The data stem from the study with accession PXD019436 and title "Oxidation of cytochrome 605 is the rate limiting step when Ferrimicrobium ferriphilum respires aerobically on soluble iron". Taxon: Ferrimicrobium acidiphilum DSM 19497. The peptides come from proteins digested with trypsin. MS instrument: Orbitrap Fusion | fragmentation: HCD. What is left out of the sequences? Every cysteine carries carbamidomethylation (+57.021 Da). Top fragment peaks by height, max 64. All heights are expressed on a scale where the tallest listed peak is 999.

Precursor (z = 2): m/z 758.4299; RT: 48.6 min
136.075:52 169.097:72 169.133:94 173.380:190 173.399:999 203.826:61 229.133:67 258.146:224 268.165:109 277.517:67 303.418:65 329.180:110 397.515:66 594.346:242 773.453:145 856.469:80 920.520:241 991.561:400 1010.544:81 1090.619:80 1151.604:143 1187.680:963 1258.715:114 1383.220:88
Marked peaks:
169.10 internal AP
229.13 y2-17
258.15 b3
268.17 internal APV
329.18 b4
594.35 y11^2
773.45 y7
920.52 y8
991.56 y9
1090.62 y10
1187.68 y11
1258.72 y12
ID: SGIAPVAFELATLAR, probability 0.90
Modified residues: none | Chemical formula: C69H114N18O20 | Monoisotopic mass: 1514.8457 Da | Error: -0.3 ppm | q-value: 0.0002 | Protein match: Electron transfer flavoprotein subunit alpha (etfA, A0A0D8FSW0) | Position in protein: 14-28 | Protein's organism: Ferrimicrobium acidiphilum | Neutral mass: 1514.845 Da | Termini: one end was not made by the enzyme | Order not shown by the fragments: S1-I3, E9-R15